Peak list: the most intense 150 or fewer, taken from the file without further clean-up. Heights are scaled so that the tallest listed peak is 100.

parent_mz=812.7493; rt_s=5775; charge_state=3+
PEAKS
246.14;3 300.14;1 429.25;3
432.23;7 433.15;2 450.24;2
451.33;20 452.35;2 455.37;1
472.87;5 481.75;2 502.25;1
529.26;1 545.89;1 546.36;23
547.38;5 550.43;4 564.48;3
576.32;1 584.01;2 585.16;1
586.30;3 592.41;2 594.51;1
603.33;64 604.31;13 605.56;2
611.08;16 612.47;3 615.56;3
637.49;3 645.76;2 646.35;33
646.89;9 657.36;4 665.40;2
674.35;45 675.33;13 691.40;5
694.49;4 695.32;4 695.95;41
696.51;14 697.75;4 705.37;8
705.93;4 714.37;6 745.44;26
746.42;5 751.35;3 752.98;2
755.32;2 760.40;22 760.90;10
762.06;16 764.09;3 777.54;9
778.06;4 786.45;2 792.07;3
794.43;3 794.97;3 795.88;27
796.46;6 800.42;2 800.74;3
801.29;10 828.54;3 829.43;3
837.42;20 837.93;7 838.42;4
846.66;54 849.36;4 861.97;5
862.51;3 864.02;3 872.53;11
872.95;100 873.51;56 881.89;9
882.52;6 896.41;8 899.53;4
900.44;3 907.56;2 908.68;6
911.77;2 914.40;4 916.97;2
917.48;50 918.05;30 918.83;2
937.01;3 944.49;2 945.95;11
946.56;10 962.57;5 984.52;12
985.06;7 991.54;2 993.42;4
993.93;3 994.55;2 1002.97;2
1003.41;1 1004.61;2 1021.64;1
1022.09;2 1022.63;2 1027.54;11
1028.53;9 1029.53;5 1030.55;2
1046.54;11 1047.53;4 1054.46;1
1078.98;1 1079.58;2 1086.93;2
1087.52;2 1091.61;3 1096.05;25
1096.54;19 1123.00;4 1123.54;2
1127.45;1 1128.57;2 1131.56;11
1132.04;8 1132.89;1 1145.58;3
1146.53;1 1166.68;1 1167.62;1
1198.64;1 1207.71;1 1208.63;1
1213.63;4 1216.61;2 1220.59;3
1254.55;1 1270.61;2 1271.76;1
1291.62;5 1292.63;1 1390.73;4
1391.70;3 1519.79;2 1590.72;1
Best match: (tmtpro)-TADVGTLEEAVEATAAGNWAR, almost certain
PTMs: a TMTpro tag on the N-terminus; Molecular formula: C98[13C]7H167N27[15N]2O37; Calculated mass: 2435.2253 Da; Precursor mass error: +0.3 ppm; Matched intensity: 55%; Protein match: Proline--tRNA ligase (proS, A0A291QGG4); Taxon: Streptomyces formicae; Observed mass: 2435.226 Da; Stretches of unproven order: T1-D3, G5-T6
Peak identities:
m/z 246.14: y(2)
m/z 432.23: y(3)
m/z 433.15: y(3)+i
m/z 546.36: y(4)
m/z 547.38: y(4)+i
m/z 586.30: y(5)-NH3
m/z 592.41: b(3)
m/z 603.33: y(5)
m/z 604.31: y(5)+i
m/z 611.08: b(9)(2+)
m/z 646.35: b(10)(2+)
m/z 657.36: y(6)-NH3
m/z 674.35: y(6)
m/z 675.33: y(6)+i
m/z 691.40: b(4)
m/z 695.95: b(11)(2+)
m/z 745.44: y(7)
m/z 746.42: y(7)+i
m/z 760.40: b(12)(2+)
m/z 794.43: y(15)(2+)
m/z 795.88: b(13)(2+)
m/z 828.54: y(8)-H2O
m/z 829.43: y(8)-NH3
m/z 837.42: b(14)-H2O(2+)
m/z 846.66: b(14)(2+)
m/z 873.51: y(17)(2+)
m/z 881.89: b(15)(2+)
m/z 899.53: y(9)-H2O
m/z 917.48: y(9)
m/z 945.95: b(17)(2+)
m/z 962.57: b(7)
m/z 1046.54: y(10)
m/z 1047.53: y(10)+i
m/z 1091.61: b(8)
m/z 1096.05: b(19)(2+)
m/z 1131.56: b(20)(2+)
m/z 1145.58: y(11)
m/z 1146.53: y(11)+i
m/z 1216.61: y(12)
m/z 1220.59: b(9)
m/z 1291.62: b(10)
m/z 1292.63: b(10)+i
m/z 1390.73: b(11)
m/z 1391.70: b(11)+i
m/z 1519.79: b(12)

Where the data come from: The sample was obtained from Streptomyces formicae. Sample details: material: whole-cell biomass; medium: SFM agar; time: 5 days growth. Protease used: trypsin. Run on Orbitrap Eclipse, fragmented with CID. Fragment tolerance: 0.5 m/z.